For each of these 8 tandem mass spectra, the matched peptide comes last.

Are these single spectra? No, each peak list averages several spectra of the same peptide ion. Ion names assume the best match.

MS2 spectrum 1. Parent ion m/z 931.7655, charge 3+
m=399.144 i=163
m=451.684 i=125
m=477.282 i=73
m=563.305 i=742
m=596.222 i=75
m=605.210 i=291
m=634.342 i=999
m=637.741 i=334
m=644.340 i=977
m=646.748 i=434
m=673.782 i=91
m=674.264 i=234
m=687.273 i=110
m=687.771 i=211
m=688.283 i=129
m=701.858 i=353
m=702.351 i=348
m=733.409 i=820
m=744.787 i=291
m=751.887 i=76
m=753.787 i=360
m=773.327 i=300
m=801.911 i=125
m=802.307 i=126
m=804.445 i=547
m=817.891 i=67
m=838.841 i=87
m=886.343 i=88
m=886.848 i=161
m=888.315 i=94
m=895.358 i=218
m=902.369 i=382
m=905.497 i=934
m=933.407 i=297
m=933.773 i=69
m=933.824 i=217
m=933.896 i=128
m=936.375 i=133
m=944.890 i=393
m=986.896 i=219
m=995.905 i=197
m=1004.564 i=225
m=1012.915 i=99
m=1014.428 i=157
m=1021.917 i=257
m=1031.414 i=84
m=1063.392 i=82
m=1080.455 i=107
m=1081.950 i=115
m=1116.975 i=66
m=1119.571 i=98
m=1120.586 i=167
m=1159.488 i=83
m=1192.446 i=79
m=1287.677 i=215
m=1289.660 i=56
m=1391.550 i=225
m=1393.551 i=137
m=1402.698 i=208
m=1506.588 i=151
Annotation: y5 at 563.305, y6 +A at 634.342, y7 +V at 733.409, y8 +A at 804.445, y9 +T at 905.497, y10 +V at 1004.564, y11 +D at 1119.571, y13 +PA at 1287.677, y13^2 at 644.340, y14 +D at 1402.698, y14^2 at 701.858, y16^2 +TV at 801.911, b6 at 674.264, b7 +V at 773.327, b8 +E at 902.369, b8^2 at 451.684, b10^2 +C[+57.0215]E at 596.222, b11^2 +T at 646.748, b12 +V at 1391.550, b13 +D at 1506.588, b13^2 at 753.787, b14^2 +P at 802.307, b16^2 +AD at 895.358, b17^2 +V at 944.890, b20^2 +TAV at 1080.455, b22^2 +AS at 1159.488, b11-H2O^2 at 637.741, b12-H2O^2 at 687.273, b12-NH3^2 at 687.771, b13-H2O^2 at 744.787, b16-H2O^2 at 886.343, b16-NH3^2 at 886.848, b17-NH3^2 at 936.375, b18-NH3^2 at 986.896, b19-H2O^2 at 1021.917, internal DPAD at 399.144, b12-NH3^2 13C at 688.283, y14^2 13C at 702.351
What it could be:
* HMGSFNVEC[+57.0215]ETVDPADVTAVASTVTR - 0.99

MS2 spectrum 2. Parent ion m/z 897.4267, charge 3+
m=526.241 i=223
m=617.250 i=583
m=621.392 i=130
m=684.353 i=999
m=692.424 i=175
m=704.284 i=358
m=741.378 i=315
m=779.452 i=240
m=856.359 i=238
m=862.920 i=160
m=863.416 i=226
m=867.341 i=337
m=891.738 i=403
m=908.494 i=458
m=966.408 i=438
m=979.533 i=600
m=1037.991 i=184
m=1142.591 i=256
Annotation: y5 at 621.392, y6 +A at 692.424, y7 +S at 779.452, y8 +E at 908.494, y9 +A at 979.533, y10 +Y at 1142.591, y12^2 +PQ at 684.353, y13^2 +N at 741.378, y15^2 +EN at 862.920, b5 at 617.250, b6 +S at 704.284, b7 +Y at 867.341, b8 +V at 966.408, precursor-NH3^3 at 891.738, y15^2 13C at 863.416
What it could be:
* LDDC[+57.0215]ISYVENNPQYAESAVYLVK - 0.99

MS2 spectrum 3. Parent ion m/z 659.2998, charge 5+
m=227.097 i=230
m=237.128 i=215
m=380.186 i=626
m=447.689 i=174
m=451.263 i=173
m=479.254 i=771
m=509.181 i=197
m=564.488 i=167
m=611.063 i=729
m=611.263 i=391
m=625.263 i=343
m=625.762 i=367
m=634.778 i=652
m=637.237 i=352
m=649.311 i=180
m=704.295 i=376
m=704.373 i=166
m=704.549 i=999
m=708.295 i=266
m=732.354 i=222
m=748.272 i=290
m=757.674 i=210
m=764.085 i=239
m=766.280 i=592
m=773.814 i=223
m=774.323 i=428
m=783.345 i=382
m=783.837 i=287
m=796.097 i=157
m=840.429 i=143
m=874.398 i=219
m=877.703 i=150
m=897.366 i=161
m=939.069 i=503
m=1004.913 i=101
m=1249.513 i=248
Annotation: y5 at 637.237, y6 +E at 766.280, y7^2 +K at 447.689, y10 +PEE at 1249.513, y10^2 at 625.263, y13^2 +PEA at 773.814, b3 +IEH at 380.186, b4 +V at 479.254, y6-H2O at 748.272, a4 at 451.263, y10^2 13C at 625.762
What it could be:
* IEHVPSTQFHDRPSDPEAPEEKEEDMDK - 0.90

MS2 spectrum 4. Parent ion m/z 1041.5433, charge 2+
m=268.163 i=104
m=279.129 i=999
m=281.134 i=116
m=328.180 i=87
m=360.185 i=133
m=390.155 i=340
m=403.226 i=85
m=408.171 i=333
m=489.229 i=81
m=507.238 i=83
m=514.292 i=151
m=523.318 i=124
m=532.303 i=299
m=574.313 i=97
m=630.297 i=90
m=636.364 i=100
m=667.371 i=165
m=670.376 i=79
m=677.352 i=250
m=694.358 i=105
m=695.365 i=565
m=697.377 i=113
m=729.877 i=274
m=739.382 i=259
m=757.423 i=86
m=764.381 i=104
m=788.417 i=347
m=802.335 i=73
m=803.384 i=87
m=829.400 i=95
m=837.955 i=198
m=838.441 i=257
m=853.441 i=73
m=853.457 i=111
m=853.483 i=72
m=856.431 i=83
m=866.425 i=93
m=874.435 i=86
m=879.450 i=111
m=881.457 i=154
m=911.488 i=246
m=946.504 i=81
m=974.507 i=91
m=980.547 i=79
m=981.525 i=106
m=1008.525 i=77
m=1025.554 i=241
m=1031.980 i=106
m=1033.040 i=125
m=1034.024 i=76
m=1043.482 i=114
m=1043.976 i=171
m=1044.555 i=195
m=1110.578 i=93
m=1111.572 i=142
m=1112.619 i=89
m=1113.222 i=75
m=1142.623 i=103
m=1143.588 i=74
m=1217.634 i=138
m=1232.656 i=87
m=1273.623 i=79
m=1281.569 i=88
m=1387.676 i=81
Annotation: y2 +PY at 279.129, y3 +E at 408.171, y4 +V at 507.238, y6 +AV at 677.352, y13 at 1387.676, b5 at 532.303, b6 +Y at 695.365, b8 +PS at 879.450, b11 +PQI at 1217.634, y3-H2O at 390.155, y4-H2O at 489.229, y12-NH3 at 1273.623, b5-H2O at 514.292, a6 at 667.371, internal VVE at 328.180
What it could be:
* LGFTIYPSPQISTAVVEPY - 0.90

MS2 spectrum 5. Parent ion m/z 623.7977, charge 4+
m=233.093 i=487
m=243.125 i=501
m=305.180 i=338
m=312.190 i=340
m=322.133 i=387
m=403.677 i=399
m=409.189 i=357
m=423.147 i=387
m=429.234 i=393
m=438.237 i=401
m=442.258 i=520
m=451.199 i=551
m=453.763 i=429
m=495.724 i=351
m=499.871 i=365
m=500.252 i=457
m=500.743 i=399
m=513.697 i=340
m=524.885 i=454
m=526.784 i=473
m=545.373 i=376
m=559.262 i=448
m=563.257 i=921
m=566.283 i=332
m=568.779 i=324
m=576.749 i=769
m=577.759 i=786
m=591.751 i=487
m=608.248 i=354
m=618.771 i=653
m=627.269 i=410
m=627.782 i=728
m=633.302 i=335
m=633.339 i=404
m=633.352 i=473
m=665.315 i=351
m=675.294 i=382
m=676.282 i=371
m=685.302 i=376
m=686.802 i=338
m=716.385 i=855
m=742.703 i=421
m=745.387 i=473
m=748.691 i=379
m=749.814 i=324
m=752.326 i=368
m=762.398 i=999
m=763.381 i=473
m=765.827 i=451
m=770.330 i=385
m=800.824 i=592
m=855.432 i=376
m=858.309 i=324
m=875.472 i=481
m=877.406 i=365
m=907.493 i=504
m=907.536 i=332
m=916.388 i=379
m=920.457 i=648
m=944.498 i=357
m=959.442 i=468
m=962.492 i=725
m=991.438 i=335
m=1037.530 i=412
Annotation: y3 +TGK at 305.180, y6 +TVQ at 633.352, y7 +E at 762.398, y8 +L at 875.472, y8^2 at 438.237, y9 +S at 962.492, b7^2 at 409.189, b10^2 +DGY at 576.749, b11^2 +T at 627.269, b13^2 +NY at 765.827, y7-NH3 at 745.387, y8-H2O^2 at 429.234, y9-H2O at 944.498, b11-NH3^2 at 618.771, b12-H2O^2 at 675.294, b14-NH3^2 at 800.824, internal GYT at 322.133, internal SDGY at 423.147
What it could be:
* HDVHLQSDGYTNYSLETVQTGK - 0.90

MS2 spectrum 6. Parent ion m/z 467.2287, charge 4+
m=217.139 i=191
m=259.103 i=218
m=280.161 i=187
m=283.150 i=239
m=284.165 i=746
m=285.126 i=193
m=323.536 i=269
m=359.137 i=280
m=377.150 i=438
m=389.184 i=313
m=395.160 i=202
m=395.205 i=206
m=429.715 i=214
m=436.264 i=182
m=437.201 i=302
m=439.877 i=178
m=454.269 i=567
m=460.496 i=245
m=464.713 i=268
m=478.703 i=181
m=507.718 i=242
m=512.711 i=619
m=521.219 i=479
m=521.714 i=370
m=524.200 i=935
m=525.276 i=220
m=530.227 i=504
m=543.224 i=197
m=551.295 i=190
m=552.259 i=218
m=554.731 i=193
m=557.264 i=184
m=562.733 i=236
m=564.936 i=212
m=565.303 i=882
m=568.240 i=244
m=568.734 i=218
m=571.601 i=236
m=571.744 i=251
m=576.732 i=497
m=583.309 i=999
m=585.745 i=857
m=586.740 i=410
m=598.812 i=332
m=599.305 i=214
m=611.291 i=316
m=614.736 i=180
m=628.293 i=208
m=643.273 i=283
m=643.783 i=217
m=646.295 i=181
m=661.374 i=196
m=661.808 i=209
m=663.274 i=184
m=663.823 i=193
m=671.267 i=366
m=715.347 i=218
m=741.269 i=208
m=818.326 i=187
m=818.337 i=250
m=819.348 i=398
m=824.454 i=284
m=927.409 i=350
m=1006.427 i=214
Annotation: y2 +HK at 284.165, y4 +GI at 454.269, y5 +E at 583.309, y7 +QI at 824.454, b3 +HQE at 395.160, b4 +E at 524.200, b5 +F at 671.267, b6 +F at 818.337, b8^2 +HS at 521.714, b9^2 +Q at 585.745, y4-H2O at 436.264, y5-H2O at 565.303, y5-H2O^2 at 283.150, b3-H2O at 377.150, b8-H2O^2 at 512.711, b9-H2O^2 at 576.732, a5 at 643.273, internal FH at 285.126, internal EGIH at 437.201
What it could be:
* HQEEFFHSQIEGIHK - 0.99

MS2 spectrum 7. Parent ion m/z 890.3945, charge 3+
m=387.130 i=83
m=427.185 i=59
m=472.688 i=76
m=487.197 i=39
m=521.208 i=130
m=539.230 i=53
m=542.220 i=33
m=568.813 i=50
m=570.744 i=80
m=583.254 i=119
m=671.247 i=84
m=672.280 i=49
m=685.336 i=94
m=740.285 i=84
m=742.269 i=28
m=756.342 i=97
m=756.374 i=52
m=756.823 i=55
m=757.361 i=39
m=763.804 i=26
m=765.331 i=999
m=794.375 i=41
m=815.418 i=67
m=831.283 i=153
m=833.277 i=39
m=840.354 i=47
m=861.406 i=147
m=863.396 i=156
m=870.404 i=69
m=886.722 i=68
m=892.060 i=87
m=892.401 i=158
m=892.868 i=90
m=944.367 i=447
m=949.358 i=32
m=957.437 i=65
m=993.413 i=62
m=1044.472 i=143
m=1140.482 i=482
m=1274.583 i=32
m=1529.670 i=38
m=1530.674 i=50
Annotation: y5 at 685.336, y6 +A at 756.374, y7 +N at 870.404, y8 +S at 957.437, y9 +S at 1044.472, y13 at 1529.670, y13^2 at 765.331, y15^2 +PV at 863.396, b4 at 542.220, b5 +E at 671.247, b6 +C[+57.0215] at 831.283, b7 +I at 944.367, b7^2 at 472.688, b8^2 +P at 521.208, b9 +V at 1140.482, b9^2 at 570.744, b12^2 +PC[+57.0215]E at 763.804, y7-NH3^2 at 427.185, y13-H2O^2 at 756.342, y13-NH3^2 at 756.823, internal PC[+57.0215]E at 387.130, internal PMYF at 539.230, internal PVPC[+57.0215]E at 583.254, y13 13C at 1530.674
What it could be:
* HC[+57.0215]MIEC[+57.0215]IPVPC[+57.0215]EVSSNAPMYFK - 0.99

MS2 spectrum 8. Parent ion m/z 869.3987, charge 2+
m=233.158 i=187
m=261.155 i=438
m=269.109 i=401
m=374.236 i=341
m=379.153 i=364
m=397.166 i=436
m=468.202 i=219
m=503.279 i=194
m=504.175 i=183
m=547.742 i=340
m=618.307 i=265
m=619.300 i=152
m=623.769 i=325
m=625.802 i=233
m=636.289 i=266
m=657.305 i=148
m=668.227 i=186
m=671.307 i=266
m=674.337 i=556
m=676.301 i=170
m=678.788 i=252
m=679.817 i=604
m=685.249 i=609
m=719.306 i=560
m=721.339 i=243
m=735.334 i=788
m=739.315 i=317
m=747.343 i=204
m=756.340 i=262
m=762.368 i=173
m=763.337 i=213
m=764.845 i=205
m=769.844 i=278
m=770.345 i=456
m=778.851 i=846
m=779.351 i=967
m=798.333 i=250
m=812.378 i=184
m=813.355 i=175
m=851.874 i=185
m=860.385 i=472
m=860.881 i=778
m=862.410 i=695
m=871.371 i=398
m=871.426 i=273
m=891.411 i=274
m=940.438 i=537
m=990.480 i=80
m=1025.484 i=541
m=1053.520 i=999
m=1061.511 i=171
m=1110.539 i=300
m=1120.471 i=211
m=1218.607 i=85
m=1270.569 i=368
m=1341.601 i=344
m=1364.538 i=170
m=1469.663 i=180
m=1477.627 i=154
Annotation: y2 +SY at 269.109, y3 +Q at 397.166, y4 +A at 468.202, y6 +GC[+57.0215] at 685.249, y7 +I at 798.333, y10 +GHQ at 1120.471, y12 +ED at 1364.538, y13 +L at 1477.627, y13^2 at 739.315, b2 +IF at 261.155, b3 +L at 374.236, b4 +E at 503.279, b5 +D at 618.307, b7 +GH at 812.378, b8 +Q at 940.438, b9 +I at 1053.520, b10 +G at 1110.539, b11 +C[+57.0215] at 1270.569, b12 +A at 1341.601, b12^2 at 671.307, b13 +Q at 1469.663, b13^2 at 735.334, b14^2 +S at 778.851, y3-H2O at 379.153, y6-NH3 at 668.227, b14-H2O^2 at 769.844, a2 at 233.158, precursor-H2O^2 at 860.385, precursor-NH3^2 at 860.881, b5 13C at 619.300, b14-H2O^2 13C at 770.345, b14^2 13C at 779.351
What it could be:
* IFLEDGHQIGC[+57.0215]AQSY - 0.99

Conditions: Organism: Zea mays. Tandem mass spectra were obtained by CID.